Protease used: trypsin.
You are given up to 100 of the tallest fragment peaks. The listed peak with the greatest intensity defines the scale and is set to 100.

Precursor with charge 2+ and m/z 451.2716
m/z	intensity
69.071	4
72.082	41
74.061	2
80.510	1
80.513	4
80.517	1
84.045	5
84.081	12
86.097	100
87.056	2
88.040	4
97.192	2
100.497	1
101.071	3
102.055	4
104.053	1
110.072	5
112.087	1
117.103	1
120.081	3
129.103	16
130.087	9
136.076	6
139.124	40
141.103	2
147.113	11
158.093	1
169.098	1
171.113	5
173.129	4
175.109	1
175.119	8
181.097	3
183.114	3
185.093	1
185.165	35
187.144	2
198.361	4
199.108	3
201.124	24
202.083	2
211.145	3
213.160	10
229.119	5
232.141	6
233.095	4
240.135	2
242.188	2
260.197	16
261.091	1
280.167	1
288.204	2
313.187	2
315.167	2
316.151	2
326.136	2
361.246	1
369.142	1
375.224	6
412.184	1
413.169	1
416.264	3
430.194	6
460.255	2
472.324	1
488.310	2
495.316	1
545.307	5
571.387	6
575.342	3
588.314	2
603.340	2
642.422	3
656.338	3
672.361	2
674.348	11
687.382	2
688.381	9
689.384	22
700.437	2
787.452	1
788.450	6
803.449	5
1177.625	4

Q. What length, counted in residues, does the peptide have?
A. 8 residues.

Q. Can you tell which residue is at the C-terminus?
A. K, lysine.

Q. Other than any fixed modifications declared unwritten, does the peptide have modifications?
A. No, none to report.

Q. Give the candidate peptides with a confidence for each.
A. IVNSLDLK
Match probability: 99%

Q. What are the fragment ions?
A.
imm L/I 86.097
imm V 72.082
a2 185.165
int. SL 201.124
y6 689.384
y1-H2O 129.103
y2 260.197
imm K-NH3 84.081
y1 147.113
b2 213.160
y1-NH3 130.087
y3 375.224
int. NSLD 430.194
y7 788.450
int. LD 229.119
int. SL-CO 173.129
imm D 88.040
y5 575.342
int. SL-H2O 183.114
imm N 87.056
y6-NH3 672.361
int. NS 202.083
int. NSL 315.167
y2-H2O 242.188
y4 488.310
int. SLD 316.151

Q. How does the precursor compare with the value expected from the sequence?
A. Since the calculated m/z is 451.2713, the error works out to +0.7 ppm.